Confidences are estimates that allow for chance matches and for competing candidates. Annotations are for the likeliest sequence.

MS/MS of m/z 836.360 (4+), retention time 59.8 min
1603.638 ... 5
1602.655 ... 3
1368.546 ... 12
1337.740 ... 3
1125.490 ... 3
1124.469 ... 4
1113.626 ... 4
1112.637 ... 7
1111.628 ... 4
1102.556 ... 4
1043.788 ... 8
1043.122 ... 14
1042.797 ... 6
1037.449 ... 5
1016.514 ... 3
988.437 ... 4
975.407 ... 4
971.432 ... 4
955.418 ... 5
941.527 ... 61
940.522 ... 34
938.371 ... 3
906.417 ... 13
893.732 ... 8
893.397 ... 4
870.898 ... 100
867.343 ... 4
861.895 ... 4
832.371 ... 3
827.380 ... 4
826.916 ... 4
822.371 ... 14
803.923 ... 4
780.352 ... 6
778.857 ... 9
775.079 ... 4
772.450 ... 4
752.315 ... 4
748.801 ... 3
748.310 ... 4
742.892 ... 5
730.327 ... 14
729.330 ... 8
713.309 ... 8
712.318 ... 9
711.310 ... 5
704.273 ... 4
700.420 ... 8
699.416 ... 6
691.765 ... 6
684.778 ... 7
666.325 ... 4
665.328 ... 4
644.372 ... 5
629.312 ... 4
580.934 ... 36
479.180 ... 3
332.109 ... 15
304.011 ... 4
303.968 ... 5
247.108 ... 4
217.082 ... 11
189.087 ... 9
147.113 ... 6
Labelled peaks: y1 +K 147.113, y7 772.450, y9 +ED 1016.514, y14 2+ 778.857, y15 2+ +S 822.371, y16 2+ +P 870.898, y16 3+ 580.934, y17 2+ +A 906.417, y24 3+ 893.397, y26 3+ +SV 955.418, y28 3+ +DF 1042.797, b2 +SE 217.082, b3 +D 332.109, b4 +F 479.180, b7 +SVS 752.315, b10 +KED 1124.469, b12 +ED 1368.546, b12 2+ 684.778, b14 +YA 1602.655, y12-NH3 2+ 713.309, y16-H2O 2+ 861.895, a2 189.087, y24 3+ isotope 893.732, y28 3+ isotope 1043.122
Possible sequences:
- SEDFSVSKEDEDYAPSGGEC(cam)HEDAVNELVK, highly likely, 90%
Mods: carbamidomethylation on C20
Elemental formula: C139H208N36O58S
Calculated mass: 3341.4154 Da
Bonds covered: 14 of 29
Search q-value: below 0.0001
Precursor neutral mass: 3341.411 Da
Stretches of unproven order: S1-E2, S5-V6, K8-D10, E11-D12, G17-H21, E22-D23, A24-V29

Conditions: The sample was taken from Bos taurus. Recorded for this sample: material: testes parenchyma. Cleaved with trypsin. Measured on Q Exactive (HCD).